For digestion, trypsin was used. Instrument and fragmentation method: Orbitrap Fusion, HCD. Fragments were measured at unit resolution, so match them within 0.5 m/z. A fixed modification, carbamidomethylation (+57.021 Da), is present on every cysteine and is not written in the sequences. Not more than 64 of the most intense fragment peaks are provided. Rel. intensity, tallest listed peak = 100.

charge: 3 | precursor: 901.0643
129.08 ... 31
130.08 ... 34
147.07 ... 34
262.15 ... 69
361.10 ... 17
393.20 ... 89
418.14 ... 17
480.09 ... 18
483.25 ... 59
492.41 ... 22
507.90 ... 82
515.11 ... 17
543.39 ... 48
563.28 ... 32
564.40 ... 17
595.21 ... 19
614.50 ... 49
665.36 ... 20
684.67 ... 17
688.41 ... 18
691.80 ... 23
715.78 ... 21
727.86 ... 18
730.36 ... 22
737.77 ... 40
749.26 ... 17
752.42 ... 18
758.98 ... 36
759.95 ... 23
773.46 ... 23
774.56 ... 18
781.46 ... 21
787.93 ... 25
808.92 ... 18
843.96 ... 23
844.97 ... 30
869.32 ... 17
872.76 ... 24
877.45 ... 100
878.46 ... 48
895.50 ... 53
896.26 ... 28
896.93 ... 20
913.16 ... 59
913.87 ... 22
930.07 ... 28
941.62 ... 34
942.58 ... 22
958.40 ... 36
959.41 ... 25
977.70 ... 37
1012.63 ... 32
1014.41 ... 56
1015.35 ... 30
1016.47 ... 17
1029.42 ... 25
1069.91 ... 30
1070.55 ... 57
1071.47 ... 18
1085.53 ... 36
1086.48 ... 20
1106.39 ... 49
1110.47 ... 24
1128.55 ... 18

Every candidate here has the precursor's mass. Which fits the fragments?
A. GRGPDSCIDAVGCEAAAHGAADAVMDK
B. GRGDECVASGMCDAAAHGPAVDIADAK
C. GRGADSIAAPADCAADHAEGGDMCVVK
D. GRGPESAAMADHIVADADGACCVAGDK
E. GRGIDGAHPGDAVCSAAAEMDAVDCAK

Answer: A (GRGPDSCIDAVGCEAAAHGAADAVMDK). How many b and y ions does each candidate match? 32 for A, 5 for B, 3 for C, 3 for D and 2 for E.

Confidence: almost certain, 99%
Peak assignments:
y1-H2O: 129.08
y1: 147.07
y2: 262.15
y3: 393.20
b5: 483.25
y10(2+): 507.90
y11(2+): 543.39
y5: 563.28
y13(2+): 614.50
b7: 730.36
b14(2+): 737.77
y7: 749.26
y15(2+): 758.98
b15(2+): 773.46
b16(2+): 808.92
y18(2+): 872.76
y9: 877.45
y9+i: 878.46
b18(2+): 913.16
y19(2+): 930.07
b19(2+): 941.62
b9: 958.40
b9+i: 959.41
b21(2+): 1012.63
y10: 1014.41
y10+i: 1015.35
b10: 1029.42
b22(2+): 1069.91
y11: 1085.53
y11+i: 1086.48
b11-H2O or y22(2+): 1110.47
b11: 1128.55